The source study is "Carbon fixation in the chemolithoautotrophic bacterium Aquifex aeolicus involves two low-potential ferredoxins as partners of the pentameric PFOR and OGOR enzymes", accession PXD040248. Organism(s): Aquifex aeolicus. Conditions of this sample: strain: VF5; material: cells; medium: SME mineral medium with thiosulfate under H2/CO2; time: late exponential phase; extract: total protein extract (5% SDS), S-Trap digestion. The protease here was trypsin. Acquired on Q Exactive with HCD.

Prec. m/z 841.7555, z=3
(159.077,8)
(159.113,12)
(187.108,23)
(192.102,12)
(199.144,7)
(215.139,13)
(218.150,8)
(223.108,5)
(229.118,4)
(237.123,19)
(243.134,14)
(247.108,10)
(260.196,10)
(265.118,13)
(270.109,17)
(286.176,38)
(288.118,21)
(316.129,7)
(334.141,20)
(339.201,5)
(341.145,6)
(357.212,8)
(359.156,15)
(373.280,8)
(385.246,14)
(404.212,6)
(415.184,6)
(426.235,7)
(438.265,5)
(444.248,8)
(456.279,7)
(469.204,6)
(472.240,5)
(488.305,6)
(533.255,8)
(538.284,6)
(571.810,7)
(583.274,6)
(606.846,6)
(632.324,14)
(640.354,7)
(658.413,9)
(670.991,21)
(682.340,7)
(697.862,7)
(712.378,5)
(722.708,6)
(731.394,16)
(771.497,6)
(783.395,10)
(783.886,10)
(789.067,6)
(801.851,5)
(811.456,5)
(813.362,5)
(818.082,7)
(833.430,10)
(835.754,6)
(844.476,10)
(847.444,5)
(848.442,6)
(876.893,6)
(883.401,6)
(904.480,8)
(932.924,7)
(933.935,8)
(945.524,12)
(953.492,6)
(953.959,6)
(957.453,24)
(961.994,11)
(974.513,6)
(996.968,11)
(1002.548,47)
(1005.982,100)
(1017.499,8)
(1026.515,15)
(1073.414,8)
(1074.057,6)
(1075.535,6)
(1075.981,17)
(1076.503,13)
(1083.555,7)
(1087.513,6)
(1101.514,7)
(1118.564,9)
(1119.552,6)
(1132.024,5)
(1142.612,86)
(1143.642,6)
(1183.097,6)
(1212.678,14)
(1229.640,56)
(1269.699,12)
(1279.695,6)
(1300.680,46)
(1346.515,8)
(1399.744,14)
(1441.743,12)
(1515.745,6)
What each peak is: {"y2 +IK": 260.196, "y3 +I": 373.280, "y4 +D": 488.305, "y6 +GI": 658.413, "y7 +L": 771.497, "y11": 1279.695, "y11 2+": 640.354, "y12 2+ +N[+0.9840]": 697.862, "y14 2+ +GD": 783.886, "y16 2+ +LK": 904.480, "y17 2+ +D": 961.994, "y18 2+ +E": 1026.515, "y20 2+ +AL": 1118.564, "y21 2+ +E": 1183.097, "y21 3+": 789.067, "y22 3+ +S": 818.082, "b2 +AS": 159.077, "b3 +E": 288.118, "b4 +A": 359.156, "b5 +L": 472.240, "b16 2+": 876.893, "b20 2+": 1075.981, "y17-NH3 2+": 953.492, "y18-H2O 2+": 1017.499, "y19-H2O 2+": 1074.057, "b3-H2O": 270.109, "b4-H2O": 341.145, "b6-H2O": 583.274, "a5": 444.248, "precursor-H2O 3+": 835.754}
Potential peptides:
1) ASEALEDLKGDN[+0.9840]HDQQLGIDIIK 0.90
Mods: deamidation on N12 | Molecular formula: C107H175N29O41 | Precursor mass error: -2.1 ppm | Bond coverage: 15 of 22 | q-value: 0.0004 | Taxon: Aquifex aeolicus | Neutral mass: 2522.245 Da | Order taken from the database: L8-K9, G10-D11, H13-Q16, G18-I19, I22-K23